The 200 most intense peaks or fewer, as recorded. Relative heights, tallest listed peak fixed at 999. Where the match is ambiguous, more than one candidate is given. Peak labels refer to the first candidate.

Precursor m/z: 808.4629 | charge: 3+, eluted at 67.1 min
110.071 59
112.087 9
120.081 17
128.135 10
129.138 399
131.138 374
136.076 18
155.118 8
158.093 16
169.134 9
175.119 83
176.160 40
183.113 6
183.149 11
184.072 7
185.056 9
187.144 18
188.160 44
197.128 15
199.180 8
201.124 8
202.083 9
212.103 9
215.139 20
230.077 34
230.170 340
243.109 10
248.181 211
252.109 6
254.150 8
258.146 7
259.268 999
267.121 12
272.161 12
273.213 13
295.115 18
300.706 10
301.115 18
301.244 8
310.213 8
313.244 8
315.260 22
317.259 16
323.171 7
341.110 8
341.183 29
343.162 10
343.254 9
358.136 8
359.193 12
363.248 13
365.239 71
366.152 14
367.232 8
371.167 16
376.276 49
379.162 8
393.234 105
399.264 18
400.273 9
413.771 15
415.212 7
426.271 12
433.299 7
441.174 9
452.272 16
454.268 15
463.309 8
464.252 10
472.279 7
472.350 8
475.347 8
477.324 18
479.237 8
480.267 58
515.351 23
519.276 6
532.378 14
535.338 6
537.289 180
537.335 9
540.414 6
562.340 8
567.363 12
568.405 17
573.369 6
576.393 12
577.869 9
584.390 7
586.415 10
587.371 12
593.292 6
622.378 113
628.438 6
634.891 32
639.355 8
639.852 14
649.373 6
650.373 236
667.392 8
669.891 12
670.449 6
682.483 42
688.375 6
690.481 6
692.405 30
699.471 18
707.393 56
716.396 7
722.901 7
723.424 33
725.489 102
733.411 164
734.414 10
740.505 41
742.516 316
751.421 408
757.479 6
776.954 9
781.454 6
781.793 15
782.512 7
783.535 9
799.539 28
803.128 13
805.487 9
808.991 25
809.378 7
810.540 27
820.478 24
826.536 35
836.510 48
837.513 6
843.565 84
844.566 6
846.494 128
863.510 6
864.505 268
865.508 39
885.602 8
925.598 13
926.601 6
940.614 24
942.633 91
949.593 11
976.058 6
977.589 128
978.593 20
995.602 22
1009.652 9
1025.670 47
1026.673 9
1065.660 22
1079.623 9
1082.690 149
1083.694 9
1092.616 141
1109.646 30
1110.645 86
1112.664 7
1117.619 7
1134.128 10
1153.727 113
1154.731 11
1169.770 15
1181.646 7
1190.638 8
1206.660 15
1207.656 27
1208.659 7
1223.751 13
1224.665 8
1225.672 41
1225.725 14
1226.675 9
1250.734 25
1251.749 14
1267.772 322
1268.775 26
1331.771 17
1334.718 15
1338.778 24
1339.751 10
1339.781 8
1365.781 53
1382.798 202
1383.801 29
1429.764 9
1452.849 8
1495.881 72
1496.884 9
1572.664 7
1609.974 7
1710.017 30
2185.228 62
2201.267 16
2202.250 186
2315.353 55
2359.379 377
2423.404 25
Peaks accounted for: immonium R-NH3 at 112.087; tag reporter at 128.135; tag reporter at 129.138; tag reporter at 131.138; immonium Y at 136.076; y1-NH3 at 158.093; y1 at 175.119; whole tag at 230.170; internal NAG at 243.109; internal GIT-H2O at 254.150; internal SGI at 258.146; internal GIT at 272.161; internal N[+0.9840]NA at 301.115; internal IN[+0.9840]N at 343.162; internal N[+0.9840]NAG at 358.136; internal SGIT at 359.193; y4-NH3++ at 363.248; a1 at 365.239; b1 at 393.234; y5-NH3++ at 413.771; a2 at 452.272; y6-NH3++ at 463.309; b2 at 480.267; y2-NH3 at 515.351; b3-H2O at 519.276; y2 at 532.378; b3 at 537.289; internal PIK[+229.1629] at 568.405; a4 at 622.378; y3-NH3 at 628.438; b4 at 650.373; a5 at 723.424; y4-NH3 at 725.489; b5-H2O at 733.411; b5-H2O 13C at 734.414; y4 at 742.516; b5 at 751.421; y5-NH3 at 826.536; a6 at 836.510; a6 13C at 837.513; y5 at 843.565; y5 13C at 844.566; b6-H2O at 846.494; b6 at 864.505; b6 13C at 865.508; y6-NH3 at 925.598; y6-NH3 13C at 926.601; y6 at 942.633; a7 at 949.593; b7 at 977.589; b7 13C at 978.593; y7-CH4SO at 1025.670; y7-CH4SO 13C at 1026.673; y8-CH4SO at 1082.690; y8-CH4SO 13C at 1083.694; b8 at 1092.616; y9-CH4SO at 1153.727; y9-CH4SO 13C at 1154.731; b9 at 1206.660; y10-CH4SO at 1267.772; y10-CH4SO 13C at 1268.775; y10 at 1331.771; b11 at 1334.718; y11-CH4SO at 1382.798; y11-CH4SO 13C at 1383.801; y11-NH3 at 1429.764; y12-CH4SO at 1495.881; y12-CH4SO 13C at 1496.884; y14-CH4SO at 1710.017
Ranked matches:
* [+229.1629]-YSGITLIN[+0.9840]NAGM[+15.9949]VTPIK[+229.1629]R | 99%
Mods: a TMT 6/10/11-plex tag on the N-terminus, deamidation on N8, oxidation on M12 and a TMT 6/10/11-plex tag on K17
Molecular formula: C102[13C]8H185N25[15N]2O31S
Mass error: +0.4 ppm
Share of listed intensity explained: 59%
Bonds covered: 15 of 17
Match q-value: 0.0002
Protein: Benzil reductase ((S)-benzoin forming) (yueD, O32099)
Protein positions: 72-89
Taxon: Bacillus subtilis

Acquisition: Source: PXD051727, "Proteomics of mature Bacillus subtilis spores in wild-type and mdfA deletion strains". Organism of origin: Bacillus subtilis PY79. Sample details: strain: PY79; material: mature spores; extract: high pH reversed-phase peptide fraction; fraction: 6. Protease for the digest: trypsin. Spectra from Orbitrap Fusion.